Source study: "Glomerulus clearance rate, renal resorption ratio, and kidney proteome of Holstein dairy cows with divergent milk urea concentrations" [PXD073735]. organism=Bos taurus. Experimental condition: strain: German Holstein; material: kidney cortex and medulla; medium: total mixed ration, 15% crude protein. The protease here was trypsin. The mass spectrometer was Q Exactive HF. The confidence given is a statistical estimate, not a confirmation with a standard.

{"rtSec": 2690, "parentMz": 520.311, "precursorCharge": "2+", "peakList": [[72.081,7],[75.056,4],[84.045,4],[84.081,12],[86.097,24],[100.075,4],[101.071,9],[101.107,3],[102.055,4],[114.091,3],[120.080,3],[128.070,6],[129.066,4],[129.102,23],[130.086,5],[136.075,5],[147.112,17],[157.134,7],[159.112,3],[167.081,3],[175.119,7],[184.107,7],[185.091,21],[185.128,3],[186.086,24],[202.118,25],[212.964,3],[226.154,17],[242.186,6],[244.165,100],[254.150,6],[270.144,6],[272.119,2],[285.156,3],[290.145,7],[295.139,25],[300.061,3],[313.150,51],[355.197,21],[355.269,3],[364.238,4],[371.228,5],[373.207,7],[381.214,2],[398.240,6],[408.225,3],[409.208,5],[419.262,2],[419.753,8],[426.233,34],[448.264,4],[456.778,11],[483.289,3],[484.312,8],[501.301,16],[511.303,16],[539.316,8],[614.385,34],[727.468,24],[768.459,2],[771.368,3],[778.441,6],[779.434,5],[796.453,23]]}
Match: SPQLIPEKK (prob. 65%); SQPLIPEKK (prob. 10%)
Explained peaks for the leading candidate: [(84.045, "imm E-H2O"), (84.081, "imm K-NH3"), (86.097, "imm L/I"), (101.071, "imm Q"), (101.107, "imm K"), (102.055, "imm E"), (129.102, "y1-H2O"), (130.086, "y1-NH3"), (147.112, "y1"), (167.081, "b2-H2O"), (185.091, "b2"), (285.156, "a3"), (295.139, "b3-H2O"), (313.150, "b3"), (355.197, "PEK internal"), (364.238, "y6(2+)"), (398.240, "a4"), (408.225, "b4-H2O"), (409.208, "b4-NH3"), (419.262, "y7-H2O(2+)"), (419.753, "y7-NH3(2+)"), (426.233, "b4"), (483.289, "y4-H2O"), (501.301, "y4"), (511.303, "p-H2O(2+)"), (539.316, "b5"), (614.385, "y5"), (727.468, "y6")]